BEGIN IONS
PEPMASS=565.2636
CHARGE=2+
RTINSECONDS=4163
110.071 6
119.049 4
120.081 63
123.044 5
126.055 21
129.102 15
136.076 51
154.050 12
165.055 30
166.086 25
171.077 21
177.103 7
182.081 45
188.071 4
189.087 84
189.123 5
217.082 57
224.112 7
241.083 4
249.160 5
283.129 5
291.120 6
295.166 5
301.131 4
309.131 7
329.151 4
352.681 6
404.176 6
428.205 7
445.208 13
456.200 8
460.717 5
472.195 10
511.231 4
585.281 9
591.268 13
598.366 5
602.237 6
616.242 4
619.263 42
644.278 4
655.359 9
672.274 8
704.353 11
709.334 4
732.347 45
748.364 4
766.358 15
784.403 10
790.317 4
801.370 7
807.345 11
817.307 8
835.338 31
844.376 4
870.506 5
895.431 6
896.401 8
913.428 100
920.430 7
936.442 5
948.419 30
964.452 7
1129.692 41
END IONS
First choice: SEEEGRLYF 99%
Modified residues: none; Theoretical neutral mass: 1128.5088 Da; Mass error: +3.4 ppm; Intensity explained: 32%; Cleavages seen: 5 of 8; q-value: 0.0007; Protein: Growth factor receptor-bound protein 7 (GRB7, Q14451); Location: 485-493; Protein's organism: Homo sapiens
Assigned peaks:
ion	m/z
imm. F	120.081
imm. Y	136.076
y1	166.086
a2	189.087
b2	217.082
y2	329.151
y5	655.359
y6	784.403
b7	801.370
y7-18	895.431
a8	936.442
b8	964.452
Looks chimeric with: SEFGNHYLY (2+, m/z 565.25): y1 182.081, y2 295.166, b6 672.274, y5 709.334, y6 766.358, b7 835.338, y7 913.428, b8 948.419

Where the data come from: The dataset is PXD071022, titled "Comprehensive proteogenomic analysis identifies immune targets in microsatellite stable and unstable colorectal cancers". The sample analysed here came from Homo sapiens. The sample: material: primary tumor tissue (sigmoid colon); clinical group: colon adenocarcinoma; extract: HLA class I peptides (W6/32 immunoprecipitation). These peptides were analyzed without prior protease digestion. For these measurements the instrument was Orbitrap Ascend.